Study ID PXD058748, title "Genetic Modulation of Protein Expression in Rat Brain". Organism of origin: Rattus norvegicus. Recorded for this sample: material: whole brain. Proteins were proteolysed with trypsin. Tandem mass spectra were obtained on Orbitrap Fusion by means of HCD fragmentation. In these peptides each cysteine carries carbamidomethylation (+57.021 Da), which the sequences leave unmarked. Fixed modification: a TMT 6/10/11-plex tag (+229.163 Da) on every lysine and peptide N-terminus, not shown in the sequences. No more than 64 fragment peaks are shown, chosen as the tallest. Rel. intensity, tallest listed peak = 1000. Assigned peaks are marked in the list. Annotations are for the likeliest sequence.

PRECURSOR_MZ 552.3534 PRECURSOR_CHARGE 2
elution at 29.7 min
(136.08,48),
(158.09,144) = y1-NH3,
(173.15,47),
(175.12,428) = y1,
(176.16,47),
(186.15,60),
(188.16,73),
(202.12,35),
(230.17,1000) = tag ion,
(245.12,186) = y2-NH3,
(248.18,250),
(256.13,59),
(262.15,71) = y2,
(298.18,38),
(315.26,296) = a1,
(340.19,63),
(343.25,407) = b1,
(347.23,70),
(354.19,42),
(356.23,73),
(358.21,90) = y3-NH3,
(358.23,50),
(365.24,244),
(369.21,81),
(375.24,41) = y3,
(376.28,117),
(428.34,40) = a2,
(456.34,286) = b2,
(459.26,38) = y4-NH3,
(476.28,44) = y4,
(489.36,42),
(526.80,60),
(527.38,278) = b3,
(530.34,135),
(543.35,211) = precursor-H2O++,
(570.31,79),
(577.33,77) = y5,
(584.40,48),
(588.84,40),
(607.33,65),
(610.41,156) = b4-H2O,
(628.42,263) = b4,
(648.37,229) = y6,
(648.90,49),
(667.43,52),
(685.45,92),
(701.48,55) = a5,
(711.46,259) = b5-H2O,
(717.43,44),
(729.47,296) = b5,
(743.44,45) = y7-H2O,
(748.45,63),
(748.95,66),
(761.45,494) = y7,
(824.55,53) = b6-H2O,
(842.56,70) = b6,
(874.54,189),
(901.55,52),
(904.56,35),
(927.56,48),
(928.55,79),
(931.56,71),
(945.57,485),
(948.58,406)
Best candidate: IIATTLSR (prob. 0.99)
Chemical formula: C46[13C]4H91N12[15N]O14; Monoisotopic mass: 1102.6913 Da; Precursor mass error: +0.9 ppm; Intensity explained: 61%; Precursor neutral mass: 1102.692 Da; Stretches of unproven order: none